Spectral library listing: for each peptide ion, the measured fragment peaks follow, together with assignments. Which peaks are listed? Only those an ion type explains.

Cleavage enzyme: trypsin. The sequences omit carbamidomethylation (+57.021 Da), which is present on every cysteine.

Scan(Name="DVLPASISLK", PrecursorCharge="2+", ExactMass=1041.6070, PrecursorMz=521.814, ions=[(347.228, 18, "y3"), (358.218, 24, "y7 2+"), (460.318, 18, "y4"), (529.333, 26, "y5-H2O"), (547.353, 163, "y5"), (618.386, 109, "y6"), (715.437, 1000, "y7"), (811.483, 27, "y8-NH3"), (828.517, 282, "y8")])
Estimated confidence: very strong

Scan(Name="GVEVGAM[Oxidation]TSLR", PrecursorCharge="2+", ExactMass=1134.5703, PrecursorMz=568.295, ions=[(375.239, 16, "y3"), (476.283, 76, "y4"), (481.243, 19, "y9-H2O 2+"), (623.320, 22, "y5"), (630.356, 39, "y6-CH4SO"), (687.380, 618, "y7-CH4SO"), (694.357, 175, "y6"), (751.378, 1000, "y7"), (786.448, 340, "y8-CH4SO"), (850.447, 348, "y8"), (915.495, 169, "y9-CH4SO"), (961.476, 60, "b10"), (979.490, 326, "y9")])
Estimated confidence: very strong

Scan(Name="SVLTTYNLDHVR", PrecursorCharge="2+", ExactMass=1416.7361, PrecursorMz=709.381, ions=[(379.165, 26, "internal TYN"), (509.257, 115, "y8 2+"), (526.276, 251, "y4"), (551.274, 124, "y9-NH3 2+"), (639.363, 63, "y5"), (647.332, 61, "b6-H2O"), (700.367, 71, "p-H2O 2+"), (753.409, 295, "y6"), (875.467, 60, "b8-NH3"), (892.480, 43, "b8"), (916.459, 593, "y7"), (1000.494, 69, "y8-NH3"), (1017.508, 730, "y8"), (1101.524, 236, "y9-NH3"), (1118.561, 1000, "y9"), (1231.639, 358, "y10")])
Estimated confidence: very strong